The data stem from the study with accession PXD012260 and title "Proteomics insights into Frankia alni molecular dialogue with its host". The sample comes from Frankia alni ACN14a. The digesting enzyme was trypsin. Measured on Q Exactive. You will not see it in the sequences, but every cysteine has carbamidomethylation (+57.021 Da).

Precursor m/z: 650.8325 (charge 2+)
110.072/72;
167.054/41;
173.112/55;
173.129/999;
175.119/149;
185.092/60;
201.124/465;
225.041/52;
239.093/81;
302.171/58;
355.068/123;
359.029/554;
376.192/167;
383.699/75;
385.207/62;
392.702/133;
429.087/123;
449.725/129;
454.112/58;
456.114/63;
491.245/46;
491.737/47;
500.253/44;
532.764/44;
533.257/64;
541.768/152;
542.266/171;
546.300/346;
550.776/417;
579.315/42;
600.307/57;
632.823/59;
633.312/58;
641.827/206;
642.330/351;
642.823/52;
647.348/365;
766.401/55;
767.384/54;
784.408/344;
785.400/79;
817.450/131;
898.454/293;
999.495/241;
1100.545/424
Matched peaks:
Imm-H	110.072
a2	173.129
y1	175.119
b2	201.124
b3	302.171
y3	376.192
y7-H2O^2	383.699
b4-H2O	385.207
y7^2	392.702
y8^2	449.725
y9-H2O^2	491.245
y9-NH3^2	491.737
y9^2	500.253
y10-H2O^2	541.768
y10-NH3^2	542.266
y5	546.300
y10^2	550.776
y11^2	600.307
parent-H2O^2	641.827
y6	647.348
y7-H2O	766.401
y7-NH3	767.384
y7	784.408
y8	898.454
y9	999.495
y10	1100.545
Interpretation: TVTTNHTGISNR, 0.99
PTMs: none; Formula: C52H89N19O20; Monoisotopic mass: 1299.6531 Da; Precursor error: -2.1 ppm; Share of listed intensity explained: 73%; Cleavages seen: 9 of 11; Protein match: Oxidoreductase,beta-subunit (FRAAL1050, Q0RRV0); Location: 2-13; Organism: Frankia alni; Order not shown by the fragments: G8-I9, S10-N11